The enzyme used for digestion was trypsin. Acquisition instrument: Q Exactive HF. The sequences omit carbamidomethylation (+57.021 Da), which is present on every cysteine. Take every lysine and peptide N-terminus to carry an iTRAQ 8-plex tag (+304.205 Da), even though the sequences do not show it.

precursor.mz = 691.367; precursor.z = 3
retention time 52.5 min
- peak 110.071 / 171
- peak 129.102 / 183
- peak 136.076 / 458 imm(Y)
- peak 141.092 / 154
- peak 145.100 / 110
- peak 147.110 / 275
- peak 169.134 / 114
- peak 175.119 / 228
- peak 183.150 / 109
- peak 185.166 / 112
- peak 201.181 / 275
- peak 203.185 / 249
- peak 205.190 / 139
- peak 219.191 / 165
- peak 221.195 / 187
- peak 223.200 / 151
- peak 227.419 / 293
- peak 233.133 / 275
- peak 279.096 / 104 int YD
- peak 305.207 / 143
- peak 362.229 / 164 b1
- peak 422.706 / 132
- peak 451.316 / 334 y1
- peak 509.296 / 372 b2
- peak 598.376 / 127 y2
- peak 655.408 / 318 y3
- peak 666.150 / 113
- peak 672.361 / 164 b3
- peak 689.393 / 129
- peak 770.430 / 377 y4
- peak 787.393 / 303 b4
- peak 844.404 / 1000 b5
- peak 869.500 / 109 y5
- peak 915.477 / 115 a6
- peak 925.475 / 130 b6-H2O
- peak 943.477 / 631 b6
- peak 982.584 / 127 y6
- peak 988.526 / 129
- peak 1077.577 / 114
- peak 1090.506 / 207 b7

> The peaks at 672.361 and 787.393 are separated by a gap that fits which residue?
Measured gap 115.032 versus residue mass 115.027: a match to aspartate (D).

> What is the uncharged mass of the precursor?
Applying (m/z − 1.00728) × 3 yields 2071.079 Da.

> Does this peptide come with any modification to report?
Yes. On the peptide: oxidation on M7.

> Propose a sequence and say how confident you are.
GFYDGVM(ox)LVDGFK (prob. 99%)